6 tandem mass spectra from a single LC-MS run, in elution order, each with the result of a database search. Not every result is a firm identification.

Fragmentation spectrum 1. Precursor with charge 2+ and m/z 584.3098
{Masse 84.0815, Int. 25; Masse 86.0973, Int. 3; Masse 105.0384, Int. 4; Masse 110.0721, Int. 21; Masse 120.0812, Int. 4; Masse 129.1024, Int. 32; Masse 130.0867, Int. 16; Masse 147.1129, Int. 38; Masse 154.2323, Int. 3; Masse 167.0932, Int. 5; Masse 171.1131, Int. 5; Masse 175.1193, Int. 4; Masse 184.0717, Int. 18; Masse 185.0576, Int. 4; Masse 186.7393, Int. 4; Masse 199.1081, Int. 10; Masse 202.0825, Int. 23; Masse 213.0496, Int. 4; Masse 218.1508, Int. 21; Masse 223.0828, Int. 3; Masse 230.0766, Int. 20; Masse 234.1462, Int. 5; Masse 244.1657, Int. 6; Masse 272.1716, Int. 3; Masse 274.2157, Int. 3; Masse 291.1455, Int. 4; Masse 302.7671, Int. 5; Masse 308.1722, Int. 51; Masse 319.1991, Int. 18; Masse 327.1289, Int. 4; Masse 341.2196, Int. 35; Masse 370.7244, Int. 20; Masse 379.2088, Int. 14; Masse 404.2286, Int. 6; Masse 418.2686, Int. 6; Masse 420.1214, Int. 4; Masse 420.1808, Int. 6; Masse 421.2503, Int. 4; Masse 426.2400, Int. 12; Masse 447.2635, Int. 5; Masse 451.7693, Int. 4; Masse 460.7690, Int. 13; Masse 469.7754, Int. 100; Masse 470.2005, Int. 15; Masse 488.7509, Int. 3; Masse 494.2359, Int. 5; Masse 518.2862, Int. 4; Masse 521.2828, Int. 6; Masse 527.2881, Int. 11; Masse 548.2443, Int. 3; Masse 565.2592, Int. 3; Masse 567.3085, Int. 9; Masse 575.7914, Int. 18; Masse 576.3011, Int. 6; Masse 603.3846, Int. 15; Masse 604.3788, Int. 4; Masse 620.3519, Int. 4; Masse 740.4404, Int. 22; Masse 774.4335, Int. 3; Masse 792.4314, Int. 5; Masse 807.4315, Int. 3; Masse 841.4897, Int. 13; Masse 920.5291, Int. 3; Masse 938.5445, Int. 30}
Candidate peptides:
* NDPTHK(+57.02)VTAK (0.75)
Ions assigned:
{Masse 84.0815, Int. 25 [Imm-K-NH3]; Masse 86.0973, Int. 3 [unassigned]; Masse 105.0384, Int. 4 [unassigned]; Masse 110.0721, Int. 21 [Imm-H]; Masse 120.0812, Int. 4 [unassigned]; Masse 129.1024, Int. 32 [y_1-H2O+]; Masse 130.0867, Int. 16 [y_1-NH3+]; Masse 147.1129, Int. 38 [y_1+]; Masse 154.2323, Int. 3 [unassigned]; Masse 167.0932, Int. 5 [unassigned]; Masse 171.1131, Int. 5 [internal-PT-CO]; Masse 175.1193, Int. 4 [unassigned]; Masse 184.0717, Int. 18 [unassigned]; Masse 185.0576, Int. 4 [unassigned]; Masse 186.7393, Int. 4 [unassigned]; Masse 199.1081, Int. 10 [internal-PT]; Masse 202.0825, Int. 23 [a_2+]; Masse 213.0496, Int. 4 [b_2-NH3+]; Masse 218.1508, Int. 21 [y_2+]; Masse 223.0828, Int. 3 [unassigned]; Masse 230.0766, Int. 20 [b_2+]; Masse 234.1462, Int. 5 [unassigned]; Masse 244.1657, Int. 6 [unassigned]; Masse 272.1716, Int. 3 [unassigned]; Masse 274.2157, Int. 3 [unassigned]; Masse 291.1455, Int. 4 [unassigned]; Masse 302.7671, Int. 5 [unassigned]; Masse 308.1722, Int. 51 [unassigned]; Masse 319.1991, Int. 18 [y_3+]; Masse 327.1289, Int. 4 [b_3+]; Masse 341.2196, Int. 35 [unassigned]; Masse 370.7244, Int. 20 [y_6++]; Masse 379.2088, Int. 14 [unassigned]; Masse 404.2286, Int. 6 [unassigned]; Masse 418.2686, Int. 6 [y_4+]; Masse 420.1214, Int. 4 [unassigned]; Masse 420.1808, Int. 6 [unassigned]; Masse 421.2503, Int. 4 [y_7++]; Masse 426.2400, Int. 12 [unassigned]; Masse 447.2635, Int. 5 [unassigned]; Masse 451.7693, Int. 4 [unassigned]; Masse 460.7690, Int. 13 [y_8-H2O++]; Masse 469.7754, Int. 100 [y_8++]; Masse 470.2005, Int. 15 [unassigned]; Masse 488.7509, Int. 3 [unassigned]; Masse 494.2359, Int. 5 [unassigned]; Masse 518.2862, Int. 4 [y_9-H2O++]; Masse 521.2828, Int. 6 [internal-PTHK(+57.02)]; Masse 527.2881, Int. 11 [y_9++]; Masse 548.2443, Int. 3 [unassigned]; Masse 565.2592, Int. 3 [unassigned]; Masse 567.3085, Int. 9 [unassigned]; Masse 575.7914, Int. 18 [precursor-NH3++]; Masse 576.3011, Int. 6 [unassigned]; Masse 603.3846, Int. 15 [y_5+]; Masse 604.3788, Int. 4 [unassigned]; Masse 620.3519, Int. 4 [internal-PTHK(+57.02)V]; Masse 740.4404, Int. 22 [y_6+]; Masse 774.4335, Int. 3 [unassigned]; Masse 792.4314, Int. 5 [unassigned]; Masse 807.4315, Int. 3 [unassigned]; Masse 841.4897, Int. 13 [y_7+]; Masse 920.5291, Int. 3 [y_8-H2O+]; Masse 938.5445, Int. 30 [y_8+]}

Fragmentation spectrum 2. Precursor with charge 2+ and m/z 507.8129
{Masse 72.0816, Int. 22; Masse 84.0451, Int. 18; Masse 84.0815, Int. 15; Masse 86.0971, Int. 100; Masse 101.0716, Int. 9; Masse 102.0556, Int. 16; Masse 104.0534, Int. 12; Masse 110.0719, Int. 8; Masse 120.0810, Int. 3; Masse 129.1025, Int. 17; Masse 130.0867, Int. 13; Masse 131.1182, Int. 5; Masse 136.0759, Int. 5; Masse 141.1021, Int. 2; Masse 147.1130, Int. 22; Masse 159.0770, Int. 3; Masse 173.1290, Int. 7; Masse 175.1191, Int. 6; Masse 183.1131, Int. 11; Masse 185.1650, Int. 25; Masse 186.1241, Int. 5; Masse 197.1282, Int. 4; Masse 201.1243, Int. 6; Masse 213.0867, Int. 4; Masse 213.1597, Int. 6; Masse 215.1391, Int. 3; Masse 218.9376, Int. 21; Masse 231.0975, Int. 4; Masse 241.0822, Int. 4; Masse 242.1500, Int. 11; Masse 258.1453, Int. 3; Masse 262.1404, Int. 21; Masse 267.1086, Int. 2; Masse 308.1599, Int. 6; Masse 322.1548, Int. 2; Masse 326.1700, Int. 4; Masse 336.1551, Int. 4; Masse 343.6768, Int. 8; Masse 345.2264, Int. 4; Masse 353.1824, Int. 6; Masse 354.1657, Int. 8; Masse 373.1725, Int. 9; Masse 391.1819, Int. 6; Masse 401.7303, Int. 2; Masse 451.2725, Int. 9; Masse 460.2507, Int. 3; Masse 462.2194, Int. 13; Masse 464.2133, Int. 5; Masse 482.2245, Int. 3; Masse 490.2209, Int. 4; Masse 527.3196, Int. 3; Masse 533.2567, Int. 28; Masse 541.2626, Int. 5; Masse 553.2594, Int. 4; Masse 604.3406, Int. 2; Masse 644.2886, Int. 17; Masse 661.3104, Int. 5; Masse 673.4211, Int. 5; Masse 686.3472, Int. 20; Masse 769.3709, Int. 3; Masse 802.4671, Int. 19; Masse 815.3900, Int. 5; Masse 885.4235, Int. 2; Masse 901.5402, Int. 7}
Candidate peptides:
* IVEK(+57.02)LVEK (0.75)
Ions assigned:
{Masse 72.0816, Int. 22 [Imm-V]; Masse 84.0451, Int. 18 [Imm-E-H2O]; Masse 84.0815, Int. 15 [Imm-K-NH3]; Masse 86.0971, Int. 100 [Imm-L/I]; Masse 101.0716, Int. 9 [unassigned]; Masse 102.0556, Int. 16 [Imm-E]; Masse 104.0534, Int. 12 [unassigned]; Masse 110.0719, Int. 8 [unassigned]; Masse 120.0810, Int. 3 [unassigned]; Masse 129.1025, Int. 17 [y_1-H2O+]; Masse 130.0867, Int. 13 [y_1-NH3+]; Masse 131.1182, Int. 5 [unassigned]; Masse 136.0759, Int. 5 [unassigned]; Masse 141.1021, Int. 2 [unassigned]; Masse 147.1130, Int. 22 [y_1+]; Masse 159.0770, Int. 3 [unassigned]; Masse 173.1290, Int. 7 [unassigned]; Masse 175.1191, Int. 6 [unassigned]; Masse 183.1131, Int. 11 [unassigned]; Masse 185.1650, Int. 25 [a_2+]; Masse 186.1241, Int. 5 [unassigned]; Masse 197.1282, Int. 4 [unassigned]; Masse 201.1243, Int. 6 [unassigned]; Masse 213.0867, Int. 4 [unassigned]; Masse 213.1597, Int. 6 [b_2+]; Masse 215.1391, Int. 3 [unassigned]; Masse 218.9376, Int. 21 [unassigned]; Masse 231.0975, Int. 4 [unassigned]; Masse 241.0822, Int. 4 [unassigned]; Masse 242.1500, Int. 11 [unassigned]; Masse 258.1453, Int. 3 [y_2-H2O+]; Masse 262.1404, Int. 21 [unassigned]; Masse 267.1086, Int. 2 [unassigned]; Masse 308.1599, Int. 6 [unassigned]; Masse 322.1548, Int. 2 [unassigned]; Masse 326.1700, Int. 4 [unassigned]; Masse 336.1551, Int. 4 [unassigned]; Masse 343.6768, Int. 8 [unassigned]; Masse 345.2264, Int. 4 [unassigned]; Masse 353.1824, Int. 6 [unassigned]; Masse 354.1657, Int. 8 [unassigned]; Masse 373.1725, Int. 9 [unassigned]; Masse 391.1819, Int. 6 [unassigned]; Masse 401.7303, Int. 2 [unassigned]; Masse 451.2725, Int. 9 [y_7++]; Masse 460.2507, Int. 3 [unassigned]; Masse 462.2194, Int. 13 [unassigned]; Masse 464.2133, Int. 5 [unassigned]; Masse 482.2245, Int. 3 [unassigned]; Masse 490.2209, Int. 4 [unassigned]; Masse 527.3196, Int. 3 [b_4+]; Masse 533.2567, Int. 28 [unassigned]; Masse 541.2626, Int. 5 [unassigned]; Masse 553.2594, Int. 4 [unassigned]; Masse 604.3406, Int. 2 [unassigned]; Masse 644.2886, Int. 17 [unassigned]; Masse 661.3104, Int. 5 [unassigned]; Masse 673.4211, Int. 5 [y_5+]; Masse 686.3472, Int. 20 [unassigned]; Masse 769.3709, Int. 3 [unassigned]; Masse 802.4671, Int. 19 [y_6+]; Masse 815.3900, Int. 5 [unassigned]; Masse 885.4235, Int. 2 [unassigned]; Masse 901.5402, Int. 7 [y_7+]}

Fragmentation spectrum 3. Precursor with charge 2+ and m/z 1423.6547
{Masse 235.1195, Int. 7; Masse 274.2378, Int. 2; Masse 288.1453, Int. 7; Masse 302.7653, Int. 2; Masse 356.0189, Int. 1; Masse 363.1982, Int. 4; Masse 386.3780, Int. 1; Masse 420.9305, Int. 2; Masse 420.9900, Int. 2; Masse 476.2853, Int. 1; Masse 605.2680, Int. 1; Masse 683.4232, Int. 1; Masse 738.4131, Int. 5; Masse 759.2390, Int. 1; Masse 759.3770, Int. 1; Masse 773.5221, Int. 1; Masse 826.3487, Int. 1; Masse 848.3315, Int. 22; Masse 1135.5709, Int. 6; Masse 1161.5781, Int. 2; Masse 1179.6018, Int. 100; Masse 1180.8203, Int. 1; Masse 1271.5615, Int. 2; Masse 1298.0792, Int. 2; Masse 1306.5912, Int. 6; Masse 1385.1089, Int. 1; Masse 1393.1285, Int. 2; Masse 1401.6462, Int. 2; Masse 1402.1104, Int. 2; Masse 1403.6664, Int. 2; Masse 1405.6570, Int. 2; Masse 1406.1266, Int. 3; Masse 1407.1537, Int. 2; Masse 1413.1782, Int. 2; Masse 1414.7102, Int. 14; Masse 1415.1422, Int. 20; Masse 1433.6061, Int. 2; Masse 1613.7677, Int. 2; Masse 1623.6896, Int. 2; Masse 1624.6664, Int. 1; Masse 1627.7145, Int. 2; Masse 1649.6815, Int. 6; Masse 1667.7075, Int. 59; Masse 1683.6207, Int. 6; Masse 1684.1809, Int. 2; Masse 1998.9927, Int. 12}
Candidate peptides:
* HPASNFGDVSTFGNVDPTNEYVISTR with a sodium ion in place of a proton (+21.982 Da); the site is not settled (0.40)
Ions assigned:
{Masse 235.1195, Int. 7 [b_2+]; Masse 274.2378, Int. 2 [unassigned]; Masse 288.1453, Int. 7 [b_3-H2O+]; Masse 302.7653, Int. 2 [unassigned]; Masse 356.0189, Int. 1 [unassigned]; Masse 363.1982, Int. 4 [y_3+]; Masse 386.3780, Int. 1 [unassigned]; Masse 420.9305, Int. 2 [unassigned]; Masse 420.9900, Int. 2 [unassigned]; Masse 476.2853, Int. 1 [y_4+]; Masse 605.2680, Int. 1 [unassigned]; Masse 683.4232, Int. 1 [unassigned]; Masse 738.4131, Int. 5 [y_6+]; Masse 759.2390, Int. 1 [unassigned]; Masse 759.3770, Int. 1 [unassigned]; Masse 773.5221, Int. 1 [unassigned]; Masse 826.3487, Int. 1 [unassigned]; Masse 848.3315, Int. 22 [b_8+]; Masse 1135.5709, Int. 6 [unassigned]; Masse 1161.5781, Int. 2 [y_10-H2O+]; Masse 1179.6018, Int. 100 [y_10+]; Masse 1180.8203, Int. 1 [unassigned]; Masse 1271.5615, Int. 2 [unassigned]; Masse 1298.0792, Int. 2 [y_24-NH3++]; Masse 1306.5912, Int. 6 [y_24++]; Masse 1385.1089, Int. 1 [unassigned]; Masse 1393.1285, Int. 2 [unassigned]; Masse 1401.6462, Int. 2 [unassigned]; Masse 1402.1104, Int. 2 [unassigned]; Masse 1403.6664, Int. 2 [unassigned]; Masse 1405.6570, Int. 2 [unassigned]; Masse 1406.1266, Int. 3 [unassigned]; Masse 1407.1537, Int. 2 [unassigned]; Masse 1413.1782, Int. 2 [unassigned]; Masse 1414.7102, Int. 14 [unassigned]; Masse 1415.1422, Int. 20 [precursor-NH3++]; Masse 1433.6061, Int. 2 [unassigned]; Masse 1613.7677, Int. 2 [unassigned]; Masse 1623.6896, Int. 2 [unassigned]; Masse 1624.6664, Int. 1 [unassigned]; Masse 1627.7145, Int. 2 [unassigned]; Masse 1649.6815, Int. 6 [b_16-H2O+]; Masse 1667.7075, Int. 59 [b_16+]; Masse 1683.6207, Int. 6 [unassigned]; Masse 1684.1809, Int. 2 [unassigned]; Masse 1998.9927, Int. 12 [y_18+]}

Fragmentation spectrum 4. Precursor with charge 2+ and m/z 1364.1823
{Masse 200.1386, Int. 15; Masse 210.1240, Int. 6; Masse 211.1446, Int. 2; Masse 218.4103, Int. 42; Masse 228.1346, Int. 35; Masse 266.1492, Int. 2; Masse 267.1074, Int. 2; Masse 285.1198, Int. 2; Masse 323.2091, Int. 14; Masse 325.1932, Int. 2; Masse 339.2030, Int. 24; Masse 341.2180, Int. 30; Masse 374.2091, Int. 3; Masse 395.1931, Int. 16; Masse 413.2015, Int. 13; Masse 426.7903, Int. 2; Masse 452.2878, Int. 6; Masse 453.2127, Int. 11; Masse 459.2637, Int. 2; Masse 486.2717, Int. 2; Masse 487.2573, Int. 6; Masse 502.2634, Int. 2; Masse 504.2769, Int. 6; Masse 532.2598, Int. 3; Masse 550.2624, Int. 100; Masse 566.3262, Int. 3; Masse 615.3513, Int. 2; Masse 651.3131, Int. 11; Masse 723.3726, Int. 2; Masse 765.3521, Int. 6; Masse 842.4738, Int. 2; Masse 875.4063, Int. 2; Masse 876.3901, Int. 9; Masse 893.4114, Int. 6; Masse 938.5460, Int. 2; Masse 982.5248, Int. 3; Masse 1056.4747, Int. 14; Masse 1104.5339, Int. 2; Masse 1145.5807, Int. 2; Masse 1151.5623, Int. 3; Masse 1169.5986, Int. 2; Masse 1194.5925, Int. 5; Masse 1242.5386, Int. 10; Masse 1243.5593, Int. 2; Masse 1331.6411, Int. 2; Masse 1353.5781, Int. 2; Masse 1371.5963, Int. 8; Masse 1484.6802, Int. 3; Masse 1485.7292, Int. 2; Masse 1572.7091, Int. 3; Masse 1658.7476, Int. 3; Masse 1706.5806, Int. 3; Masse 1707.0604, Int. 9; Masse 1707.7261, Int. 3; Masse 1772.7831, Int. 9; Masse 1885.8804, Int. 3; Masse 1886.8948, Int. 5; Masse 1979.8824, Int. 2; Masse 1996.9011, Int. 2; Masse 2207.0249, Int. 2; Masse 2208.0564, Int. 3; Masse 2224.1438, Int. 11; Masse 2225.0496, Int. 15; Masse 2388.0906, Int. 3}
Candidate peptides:
* QVIYPIQLNSSIEWYQNTPPAEH (0.99)
Calculated mass: 2726.3340 Da | Share of listed intensity explained: 71% | Peptide ends: one end was not made by the enzyme
Ions assigned:
{Masse 200.1386, Int. 15 [a_2+]; Masse 210.1240, Int. 6 [b_2-H2O+]; Masse 211.1446, Int. 2 [internal-PI]; Masse 218.4103, Int. 42 [unassigned]; Masse 228.1346, Int. 35 [b_2+]; Masse 266.1492, Int. 2 [internal-PPA]; Masse 267.1074, Int. 2 [y_2-H2O+]; Masse 285.1198, Int. 2 [y_2+]; Masse 323.2091, Int. 14 [b_3-H2O+]; Masse 325.1932, Int. 2 [unassigned]; Masse 339.2030, Int. 24 [internal-PIQ]; Masse 341.2180, Int. 30 [b_3+]; Masse 374.2091, Int. 3 [internal-IYP]; Masse 395.1931, Int. 16 [internal-PPAE]; Masse 413.2015, Int. 13 [unassigned]; Masse 426.7903, Int. 2 [unassigned]; Masse 452.2878, Int. 6 [internal-PIQL]; Masse 453.2127, Int. 11 [y_4+]; Masse 459.2637, Int. 2 [unassigned]; Masse 486.2717, Int. 2 [b_4-H2O+]; Masse 487.2573, Int. 6 [b_4-NH3+]; Masse 502.2634, Int. 2 [internal-YPIQ]; Masse 504.2769, Int. 6 [b_4+]; Masse 532.2598, Int. 3 [unassigned]; Masse 550.2624, Int. 100 [y_5+]; Masse 566.3262, Int. 3 [internal-PIQLN]; Masse 615.3513, Int. 2 [unassigned]; Masse 651.3131, Int. 11 [y_6+]; Masse 723.3726, Int. 2 [unassigned]; Masse 765.3521, Int. 6 [y_7+]; Masse 842.4738, Int. 2 [b_7+]; Masse 875.4063, Int. 2 [y_8-H2O+]; Masse 876.3901, Int. 9 [y_8-NH3+]; Masse 893.4114, Int. 6 [y_8+]; Masse 938.5460, Int. 2 [unassigned]; Masse 982.5248, Int. 3 [unassigned]; Masse 1056.4747, Int. 14 [y_9+]; Masse 1104.5339, Int. 2 [unassigned]; Masse 1145.5807, Int. 2 [unassigned]; Masse 1151.5623, Int. 3 [unassigned]; Masse 1169.5986, Int. 2 [unassigned]; Masse 1194.5925, Int. 5 [unassigned]; Masse 1242.5386, Int. 10 [unassigned]; Masse 1243.5593, Int. 2 [unassigned]; Masse 1331.6411, Int. 2 [unassigned]; Masse 1353.5781, Int. 2 [y_11-H2O+]; Masse 1371.5963, Int. 8 [y_11+]; Masse 1484.6802, Int. 3 [y_12+]; Masse 1485.7292, Int. 2 [unassigned]; Masse 1572.7091, Int. 3 [unassigned]; Masse 1658.7476, Int. 3 [y_14+]; Masse 1706.5806, Int. 3 [unassigned]; Masse 1707.0604, Int. 9 [unassigned]; Masse 1707.7261, Int. 3 [unassigned]; Masse 1772.7831, Int. 9 [y_15+]; Masse 1885.8804, Int. 3 [y_16+]; Masse 1886.8948, Int. 5 [y_16+ iso1]; Masse 1979.8824, Int. 2 [unassigned]; Masse 1996.9011, Int. 2 [y_17-NH3+]; Masse 2207.0249, Int. 2 [y_19-NH3+]; Masse 2208.0564, Int. 3 [unassigned]; Masse 2224.1438, Int. 11 [unassigned]; Masse 2225.0496, Int. 15 [unassigned]; Masse 2388.0906, Int. 3 [unassigned]}

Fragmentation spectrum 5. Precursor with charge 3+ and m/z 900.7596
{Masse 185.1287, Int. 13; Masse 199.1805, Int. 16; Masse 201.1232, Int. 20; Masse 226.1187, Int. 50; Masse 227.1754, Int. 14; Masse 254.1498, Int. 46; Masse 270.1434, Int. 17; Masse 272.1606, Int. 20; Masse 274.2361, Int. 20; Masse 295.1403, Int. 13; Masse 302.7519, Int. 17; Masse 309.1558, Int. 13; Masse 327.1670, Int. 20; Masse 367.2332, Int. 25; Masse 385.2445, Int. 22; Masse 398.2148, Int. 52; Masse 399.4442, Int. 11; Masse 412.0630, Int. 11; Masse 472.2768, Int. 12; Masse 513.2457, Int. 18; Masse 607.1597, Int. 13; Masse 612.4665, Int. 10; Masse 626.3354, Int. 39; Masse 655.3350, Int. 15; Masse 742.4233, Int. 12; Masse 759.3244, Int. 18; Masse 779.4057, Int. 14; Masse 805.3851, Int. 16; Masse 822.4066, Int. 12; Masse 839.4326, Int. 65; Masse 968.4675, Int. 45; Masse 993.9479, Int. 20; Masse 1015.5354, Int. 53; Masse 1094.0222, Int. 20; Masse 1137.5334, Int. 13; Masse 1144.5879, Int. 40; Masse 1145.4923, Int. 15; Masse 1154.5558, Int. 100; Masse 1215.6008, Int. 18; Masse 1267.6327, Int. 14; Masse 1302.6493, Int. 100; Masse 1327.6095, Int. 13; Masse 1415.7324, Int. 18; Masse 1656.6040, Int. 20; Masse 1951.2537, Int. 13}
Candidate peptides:
* LSSPQTVIDSC(+57.02)EDIWENVLDHNK picked at isotope +1 (0.90)
Calculated mass: 2698.2545 Da | Share of listed intensity explained: 41%
Ions assigned:
{Masse 185.1287, Int. 13 [unassigned]; Masse 199.1805, Int. 16 [unassigned]; Masse 201.1232, Int. 20 [b_2+]; Masse 226.1187, Int. 50 [unassigned]; Masse 227.1754, Int. 14 [unassigned]; Masse 254.1498, Int. 46 [unassigned]; Masse 270.1434, Int. 17 [b_3-H2O+]; Masse 272.1606, Int. 20 [unassigned]; Masse 274.2361, Int. 20 [unassigned]; Masse 295.1403, Int. 13 [unassigned]; Masse 302.7519, Int. 17 [unassigned]; Masse 309.1558, Int. 13 [internal-PQT-H2O]; Masse 327.1670, Int. 20 [internal-PQT]; Masse 367.2332, Int. 25 [unassigned]; Masse 385.2445, Int. 22 [unassigned]; Masse 398.2148, Int. 52 [y_3+]; Masse 399.4442, Int. 11 [unassigned]; Masse 412.0630, Int. 11 [unassigned]; Masse 472.2768, Int. 12 [unassigned]; Masse 513.2457, Int. 18 [y_4+]; Masse 607.1597, Int. 13 [unassigned]; Masse 612.4665, Int. 10 [unassigned]; Masse 626.3354, Int. 39 [y_5+]; Masse 655.3350, Int. 15 [unassigned]; Masse 742.4233, Int. 12 [unassigned]; Masse 759.3244, Int. 18 [unassigned]; Masse 779.4057, Int. 14 [unassigned]; Masse 805.3851, Int. 16 [unassigned]; Masse 822.4066, Int. 12 [y_7-NH3+]; Masse 839.4326, Int. 65 [y_7+]; Masse 968.4675, Int. 45 [y_8+]; Masse 993.9479, Int. 20 [y_16++]; Masse 1015.5354, Int. 53 [unassigned]; Masse 1094.0222, Int. 20 [y_18++]; Masse 1137.5334, Int. 13 [y_9-NH3+]; Masse 1144.5879, Int. 40 [unassigned]; Masse 1145.4923, Int. 15 [unassigned]; Masse 1154.5558, Int. 100 [y_9+]; Masse 1215.6008, Int. 18 [unassigned]; Masse 1267.6327, Int. 14 [y_10+]; Masse 1302.6493, Int. 100 [unassigned]; Masse 1327.6095, Int. 13 [unassigned]; Masse 1415.7324, Int. 18 [unassigned]; Masse 1656.6040, Int. 20 [unassigned]; Masse 1951.2537, Int. 13 [unassigned]}

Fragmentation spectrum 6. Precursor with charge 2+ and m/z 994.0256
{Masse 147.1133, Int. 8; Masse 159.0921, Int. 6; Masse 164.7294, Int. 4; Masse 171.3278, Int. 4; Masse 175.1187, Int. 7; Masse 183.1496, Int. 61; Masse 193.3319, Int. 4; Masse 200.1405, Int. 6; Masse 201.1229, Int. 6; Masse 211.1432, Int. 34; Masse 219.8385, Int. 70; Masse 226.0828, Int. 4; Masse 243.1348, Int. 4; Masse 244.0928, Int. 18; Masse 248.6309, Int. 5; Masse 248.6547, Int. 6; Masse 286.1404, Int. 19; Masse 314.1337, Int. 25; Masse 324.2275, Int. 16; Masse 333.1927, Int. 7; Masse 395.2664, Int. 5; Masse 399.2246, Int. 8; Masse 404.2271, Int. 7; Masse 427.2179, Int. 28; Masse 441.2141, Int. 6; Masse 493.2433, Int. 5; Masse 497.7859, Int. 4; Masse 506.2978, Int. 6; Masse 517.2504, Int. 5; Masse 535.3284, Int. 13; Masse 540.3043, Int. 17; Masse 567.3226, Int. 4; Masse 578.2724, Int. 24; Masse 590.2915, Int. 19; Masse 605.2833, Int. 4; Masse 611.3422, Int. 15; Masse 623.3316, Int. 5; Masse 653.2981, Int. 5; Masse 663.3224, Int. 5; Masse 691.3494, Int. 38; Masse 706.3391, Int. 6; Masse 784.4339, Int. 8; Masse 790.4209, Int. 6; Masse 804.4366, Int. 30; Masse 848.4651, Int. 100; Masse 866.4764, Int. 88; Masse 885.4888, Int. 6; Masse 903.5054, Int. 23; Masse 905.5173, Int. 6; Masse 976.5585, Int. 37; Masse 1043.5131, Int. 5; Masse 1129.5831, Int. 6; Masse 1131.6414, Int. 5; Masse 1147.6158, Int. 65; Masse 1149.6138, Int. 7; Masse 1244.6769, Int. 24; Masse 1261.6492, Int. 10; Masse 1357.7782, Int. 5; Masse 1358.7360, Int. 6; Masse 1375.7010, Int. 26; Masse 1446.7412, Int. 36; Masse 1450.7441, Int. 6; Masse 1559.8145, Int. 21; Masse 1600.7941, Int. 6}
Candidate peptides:
* TDPILANNPFVLTGEAWK picked at isotope +1 (0.99)
Calculated mass: 1985.0258 Da | Share of listed intensity explained: 41% | Taxon: Drosophila melanogaster
Ions assigned:
{Masse 147.1133, Int. 8 [y_1+]; Masse 159.0921, Int. 6 [Imm-W]; Masse 164.7294, Int. 4 [unassigned]; Masse 171.3278, Int. 4 [unassigned]; Masse 175.1187, Int. 7 [unassigned]; Masse 183.1496, Int. 61 [unassigned]; Masse 193.3319, Int. 4 [unassigned]; Masse 200.1405, Int. 6 [unassigned]; Masse 201.1229, Int. 6 [unassigned]; Masse 211.1432, Int. 34 [unassigned]; Masse 219.8385, Int. 70 [unassigned]; Masse 226.0828, Int. 4 [unassigned]; Masse 243.1348, Int. 4 [unassigned]; Masse 244.0928, Int. 18 [unassigned]; Masse 248.6309, Int. 5 [unassigned]; Masse 248.6547, Int. 6 [unassigned]; Masse 286.1404, Int. 19 [a_3+]; Masse 314.1337, Int. 25 [b_3+]; Masse 324.2275, Int. 16 [internal-PIL]; Masse 333.1927, Int. 7 [y_2+]; Masse 395.2664, Int. 5 [internal-PILA]; Masse 399.2246, Int. 8 [a_4+]; Masse 404.2271, Int. 7 [y_3+]; Masse 427.2179, Int. 28 [b_4+]; Masse 441.2141, Int. 6 [unassigned]; Masse 493.2433, Int. 5 [unassigned]; Masse 497.7859, Int. 4 [unassigned]; Masse 506.2978, Int. 6 [unassigned]; Masse 517.2504, Int. 5 [unassigned]; Masse 535.3284, Int. 13 [unassigned]; Masse 540.3043, Int. 17 [b_5+]; Masse 567.3226, Int. 4 [unassigned]; Masse 578.2724, Int. 24 [unassigned]; Masse 590.2915, Int. 19 [y_5+]; Masse 605.2833, Int. 4 [unassigned]; Masse 611.3422, Int. 15 [b_6+]; Masse 623.3316, Int. 5 [unassigned]; Masse 653.2981, Int. 5 [unassigned]; Masse 663.3224, Int. 5 [unassigned]; Masse 691.3494, Int. 38 [y_6+]; Masse 706.3391, Int. 6 [unassigned]; Masse 784.4339, Int. 8 [unassigned]; Masse 790.4209, Int. 6 [unassigned]; Masse 804.4366, Int. 30 [y_7+]; Masse 848.4651, Int. 100 [unassigned]; Masse 866.4764, Int. 88 [unassigned]; Masse 885.4888, Int. 6 [y_16++]; Masse 903.5054, Int. 23 [y_8+]; Masse 905.5173, Int. 6 [unassigned]; Masse 976.5585, Int. 37 [unassigned]; Masse 1043.5131, Int. 5 [unassigned]; Masse 1129.5831, Int. 6 [y_10-H2O+]; Masse 1131.6414, Int. 5 [unassigned]; Masse 1147.6158, Int. 65 [y_10+]; Masse 1149.6138, Int. 7 [unassigned]; Masse 1244.6769, Int. 24 [unassigned]; Masse 1261.6492, Int. 10 [y_11+]; Masse 1357.7782, Int. 5 [unassigned]; Masse 1358.7360, Int. 6 [unassigned]; Masse 1375.7010, Int. 26 [y_12+]; Masse 1446.7412, Int. 36 [y_13+]; Masse 1450.7441, Int. 6 [unassigned]; Masse 1559.8145, Int. 21 [y_14+]; Masse 1600.7941, Int. 6 [unassigned]}

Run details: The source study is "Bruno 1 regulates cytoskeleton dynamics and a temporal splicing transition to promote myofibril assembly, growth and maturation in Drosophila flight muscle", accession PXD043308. Biological source: Drosophila melanogaster. The proteins were cleaved with trypsin. MS2 spectra: HCD, acquired on Q Exactive HF.